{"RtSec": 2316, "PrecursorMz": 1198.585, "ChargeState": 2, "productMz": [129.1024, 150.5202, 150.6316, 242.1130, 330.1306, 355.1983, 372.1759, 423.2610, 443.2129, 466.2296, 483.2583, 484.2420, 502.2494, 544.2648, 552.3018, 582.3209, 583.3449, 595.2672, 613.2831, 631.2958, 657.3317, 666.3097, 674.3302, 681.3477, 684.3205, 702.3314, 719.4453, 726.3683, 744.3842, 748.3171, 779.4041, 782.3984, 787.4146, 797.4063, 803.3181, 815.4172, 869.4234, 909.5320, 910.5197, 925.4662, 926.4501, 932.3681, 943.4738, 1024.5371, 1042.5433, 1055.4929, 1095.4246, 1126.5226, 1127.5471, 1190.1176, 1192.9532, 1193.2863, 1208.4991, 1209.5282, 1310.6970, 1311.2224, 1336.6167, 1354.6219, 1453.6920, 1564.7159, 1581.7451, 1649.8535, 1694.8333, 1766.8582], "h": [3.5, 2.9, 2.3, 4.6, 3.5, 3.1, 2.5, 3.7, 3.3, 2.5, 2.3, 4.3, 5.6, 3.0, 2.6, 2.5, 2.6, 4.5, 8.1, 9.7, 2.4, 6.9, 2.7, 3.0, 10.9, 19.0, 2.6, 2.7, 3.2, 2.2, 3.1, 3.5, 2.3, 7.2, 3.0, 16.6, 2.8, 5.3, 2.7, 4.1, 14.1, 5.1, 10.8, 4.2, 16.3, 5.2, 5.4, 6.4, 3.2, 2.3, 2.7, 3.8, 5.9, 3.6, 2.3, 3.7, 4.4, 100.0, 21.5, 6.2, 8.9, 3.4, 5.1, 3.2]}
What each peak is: y3 (423.26), y4 (552.30), y5 (681.35), y6 (782.40), y7 (869.42), y8 (926.45), y9 (1055.49), y10 (1126.52), y12 (1354.62), y13 (1453.69), y14 (1581.75), y15 (1694.83), b5 (502.25), b6 (631.30), b7 (702.33), b8 (815.42), b9 (943.47), b10 (1042.54), y1-18 (129.10), y12-18 (1336.62), y14-17 (1564.72), b3-18 (242.11), b4-18 (355.20), b5-18 (484.24), b6-18 (613.28), b7-18 (684.32), b8-18 (797.41), b9-18 (925.47), b10-18 (1024.54), int(EEA) (330.13), int(LEE) (372.18), int(LEEA) (443.21)
Interpretation: ASTLEEALQVPMAEGSTEEYIK
P(correct): 0.99
Alternative assignments: none
Molecular formula: C103H166N24O39S; Calculated mass: 2395.1465 Da; Share of listed intensity explained: 75%; Backbone bonds with an ion: 14 of 21; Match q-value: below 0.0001; From protein: Elongation factor Ts (tsf, B2UPX5); Residues: 107-128; Protein's organism: Akkermansia muciniphila; Observed mass: 2395.155 Da

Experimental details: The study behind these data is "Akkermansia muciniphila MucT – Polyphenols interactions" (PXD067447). The sample originates from Akkermansia muciniphila ATCC BAA-835. Sample details: strain: MucT (ATCC BAA-835); material: cells; medium: basal medium; treatment: vehicle control; time: 21 h. Peptides were generated by digestion with trypsin. The fragmentation method was HCD, and the measurements were made on Orbitrap Exploris 480.